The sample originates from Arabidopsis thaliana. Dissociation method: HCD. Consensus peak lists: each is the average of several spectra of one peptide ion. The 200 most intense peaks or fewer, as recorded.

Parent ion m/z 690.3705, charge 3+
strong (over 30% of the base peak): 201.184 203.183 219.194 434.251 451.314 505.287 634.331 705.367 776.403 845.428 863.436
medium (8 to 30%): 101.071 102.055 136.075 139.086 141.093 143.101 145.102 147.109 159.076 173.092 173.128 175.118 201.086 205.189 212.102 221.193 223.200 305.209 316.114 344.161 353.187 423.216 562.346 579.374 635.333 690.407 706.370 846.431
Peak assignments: b3+ at 634.33; b4+ at 705.37; b6-H2O+ at 845.43; b1+ at 434.25; y1+ at 451.31; b5+ at 776.40; b6+ at 863.44; b2+ at 505.29; internal AE at 201.09; y2-NH3+ at 562.35; b6-H2O+ isotope at 846.43; b3+ isotope at 635.33; internal AED at 316.11; intact tag at 305.21; b4+ isotope at 706.37; internal AS at 159.08; y2+ at 579.37; imm. Q at 101.07; imm. E at 102.06; internal AE-CO at 173.09
Potential peptides:
  (itraq8)-EAEAASLAEDAQQK(itraq8), probability 0.99
Molecular formula: C73[13C]14H145N23[15N]2O32 | Intensity explained: 61% | Backbone bonds with an ion: 8 of 13 | Stretches of unproven order: L7-Q12